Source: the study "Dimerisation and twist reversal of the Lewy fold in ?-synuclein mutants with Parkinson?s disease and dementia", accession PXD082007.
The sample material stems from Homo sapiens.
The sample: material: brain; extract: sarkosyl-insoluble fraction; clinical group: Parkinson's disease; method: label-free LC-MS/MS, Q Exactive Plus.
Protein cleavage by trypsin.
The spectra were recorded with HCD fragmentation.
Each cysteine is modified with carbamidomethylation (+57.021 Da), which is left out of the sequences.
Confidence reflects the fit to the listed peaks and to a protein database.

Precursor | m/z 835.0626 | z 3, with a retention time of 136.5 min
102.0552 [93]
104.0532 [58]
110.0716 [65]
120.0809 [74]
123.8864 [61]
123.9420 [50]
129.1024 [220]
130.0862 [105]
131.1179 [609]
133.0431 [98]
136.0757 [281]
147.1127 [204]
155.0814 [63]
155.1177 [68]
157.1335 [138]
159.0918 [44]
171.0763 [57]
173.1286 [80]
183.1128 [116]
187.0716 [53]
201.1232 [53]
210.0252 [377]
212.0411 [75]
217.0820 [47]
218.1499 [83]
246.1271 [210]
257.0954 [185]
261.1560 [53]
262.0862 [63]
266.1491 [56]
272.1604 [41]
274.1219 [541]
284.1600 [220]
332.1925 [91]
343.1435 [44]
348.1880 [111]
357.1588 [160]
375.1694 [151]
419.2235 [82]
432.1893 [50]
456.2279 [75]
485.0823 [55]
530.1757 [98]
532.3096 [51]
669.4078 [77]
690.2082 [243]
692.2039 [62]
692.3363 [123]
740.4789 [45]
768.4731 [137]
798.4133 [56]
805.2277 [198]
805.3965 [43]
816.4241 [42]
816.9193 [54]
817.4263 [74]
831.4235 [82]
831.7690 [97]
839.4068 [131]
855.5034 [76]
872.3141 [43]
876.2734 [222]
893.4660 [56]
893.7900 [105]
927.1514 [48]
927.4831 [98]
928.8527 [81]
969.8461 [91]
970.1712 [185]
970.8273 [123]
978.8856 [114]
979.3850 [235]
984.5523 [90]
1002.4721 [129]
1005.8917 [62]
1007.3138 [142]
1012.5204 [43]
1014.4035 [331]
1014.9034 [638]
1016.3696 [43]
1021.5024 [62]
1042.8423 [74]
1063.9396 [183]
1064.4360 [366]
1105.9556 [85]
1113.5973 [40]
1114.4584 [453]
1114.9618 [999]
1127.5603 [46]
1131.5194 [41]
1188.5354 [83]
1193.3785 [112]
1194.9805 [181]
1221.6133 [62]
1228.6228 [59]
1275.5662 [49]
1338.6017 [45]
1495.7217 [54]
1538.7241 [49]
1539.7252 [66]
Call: ALRITNVSEEDSGEYFCLASNK (99%)
PTMs: only the fixed ones; Calculated mass: 2502.1697 Da; Mass error: -1.5 ppm; Share of listed intensity explained: 20%; Cleavages seen: 16 of 21; Taxon: Homo sapiens; Observed mass: 2502.166 Da
Peak labels: {"immonium E": 102.06, "immonium F": 120.08, "y1-H2O": 129.10, "y1-NH3": 130.09, "immonium C(cam)": 133.04, "immonium Y": 136.08, "y1": 147.11, "a2": 157.13, "y2": 261.16, "y3": 348.19, "y4": 419.22, "y5": 532.31, "b6": 669.41, "y6": 692.34, "a7": 740.48, "b7": 768.47, "y7": 839.41, "b8": 855.50, "b9": 984.55, "y8": 1002.47, "b10": 1113.60, "y9": 1131.52, "y10": 1188.54, "b11": 1228.62, "y11": 1275.57}